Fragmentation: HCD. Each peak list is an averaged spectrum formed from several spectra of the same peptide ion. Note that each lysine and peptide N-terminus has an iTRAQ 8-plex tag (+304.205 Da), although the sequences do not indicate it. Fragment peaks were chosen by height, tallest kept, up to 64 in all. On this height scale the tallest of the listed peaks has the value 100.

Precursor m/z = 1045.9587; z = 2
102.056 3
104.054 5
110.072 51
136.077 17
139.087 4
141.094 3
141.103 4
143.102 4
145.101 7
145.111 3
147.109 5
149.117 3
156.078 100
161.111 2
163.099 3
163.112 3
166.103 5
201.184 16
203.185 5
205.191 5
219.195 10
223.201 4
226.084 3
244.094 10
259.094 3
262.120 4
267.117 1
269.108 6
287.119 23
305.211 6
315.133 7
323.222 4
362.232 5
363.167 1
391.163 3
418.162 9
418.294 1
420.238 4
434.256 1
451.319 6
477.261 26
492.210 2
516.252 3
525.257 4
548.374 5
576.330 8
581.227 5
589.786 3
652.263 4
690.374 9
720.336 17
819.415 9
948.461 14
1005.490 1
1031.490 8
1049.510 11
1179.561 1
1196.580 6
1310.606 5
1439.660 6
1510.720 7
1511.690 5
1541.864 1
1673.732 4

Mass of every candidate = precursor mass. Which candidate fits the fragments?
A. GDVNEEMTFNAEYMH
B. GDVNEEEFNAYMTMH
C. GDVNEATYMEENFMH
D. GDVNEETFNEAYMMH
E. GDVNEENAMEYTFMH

Option D. Compare the matched b and y ions: 8 for A, 8 for B, 7 for C, 17 for D and 8 for E.

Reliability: 0.99
Marked peaks: {"156.078": "y1", "287.119": "y2", "418.162": "y3", "581.227": "y4", "652.263": "y5", "362.232": "b1", "477.261": "b2", "576.330": "b3", "690.374": "b4", "819.415": "b5", "948.461": "b6", "1049.510": "b7", "1196.580": "b8", "1310.606": "b9", "1439.660": "b10", "1510.720": "b11", "1673.732": "b12", "269.108": "y2-H2O", "1031.490": "b7-H2O", "1179.561": "b8-NH3", "226.084": "NE-H2O internal", "244.094": "NE internal", "259.094": "EE internal", "262.120": "FN internal", "315.133": "NEA internal", "363.167": "TFN internal", "391.163": "FNE internal", "492.210": "ETFN internal", "102.056": "imm E", "104.054": "imm M", "110.072": "imm H", "136.077": "imm Y", "305.211": "intact tag"}